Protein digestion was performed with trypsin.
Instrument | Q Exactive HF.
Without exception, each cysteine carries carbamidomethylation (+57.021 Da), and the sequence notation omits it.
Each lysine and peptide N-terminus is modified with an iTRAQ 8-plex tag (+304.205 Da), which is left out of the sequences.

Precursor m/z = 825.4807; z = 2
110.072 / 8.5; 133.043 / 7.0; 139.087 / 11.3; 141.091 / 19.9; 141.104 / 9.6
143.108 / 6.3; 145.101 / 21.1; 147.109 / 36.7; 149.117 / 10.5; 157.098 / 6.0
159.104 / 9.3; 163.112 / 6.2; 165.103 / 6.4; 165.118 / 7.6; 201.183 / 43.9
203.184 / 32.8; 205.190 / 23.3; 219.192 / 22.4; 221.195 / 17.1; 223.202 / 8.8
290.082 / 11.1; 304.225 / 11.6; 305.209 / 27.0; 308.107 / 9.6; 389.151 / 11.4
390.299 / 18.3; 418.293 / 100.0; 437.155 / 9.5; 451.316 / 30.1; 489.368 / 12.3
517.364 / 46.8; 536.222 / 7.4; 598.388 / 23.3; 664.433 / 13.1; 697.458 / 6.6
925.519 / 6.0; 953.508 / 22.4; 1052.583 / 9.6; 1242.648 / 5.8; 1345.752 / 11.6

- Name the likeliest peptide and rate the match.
  LVFCEVFK (very strong, 99%)

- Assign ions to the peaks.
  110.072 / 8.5 unknown; 133.043 / 7.0 imm C(cam); 139.087 / 11.3 unknown; 141.091 / 19.9 unknown; 141.104 / 9.6 unknown
143.108 / 6.3 unknown; 145.101 / 21.1 unknown; 147.109 / 36.7 unknown; 149.117 / 10.5 unknown; 157.098 / 6.0 unknown
159.104 / 9.3 unknown; 163.112 / 6.2 unknown; 165.103 / 6.4 unknown; 165.118 / 7.6 unknown; 201.183 / 43.9 unknown
203.184 / 32.8 unknown; 205.190 / 23.3 unknown; 219.192 / 22.4 unknown; 221.195 / 17.1 unknown; 223.202 / 8.8 unknown
290.082 / 11.1 unknown; 304.225 / 11.6 unknown; 305.209 / 27.0 unknown; 308.107 / 9.6 unknown; 389.151 / 11.4 int(CEV)
390.299 / 18.3 a1; 418.293 / 100.0 b1; 437.155 / 9.5 unknown; 451.316 / 30.1 y1; 489.368 / 12.3 a2
517.364 / 46.8 b2; 536.222 / 7.4 unknown; 598.388 / 23.3 y2; 664.433 / 13.1 b3; 697.458 / 6.6 y3
925.519 / 6.0 unknown; 953.508 / 22.4 b5; 1052.583 / 9.6 b6; 1242.648 / 5.8 unknown; 1345.752 / 11.6 unknown

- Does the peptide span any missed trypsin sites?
  None.

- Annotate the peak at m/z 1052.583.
  mz=1052.583; ion=b6; description=the first 6 residues (LVFCEV), charge 1+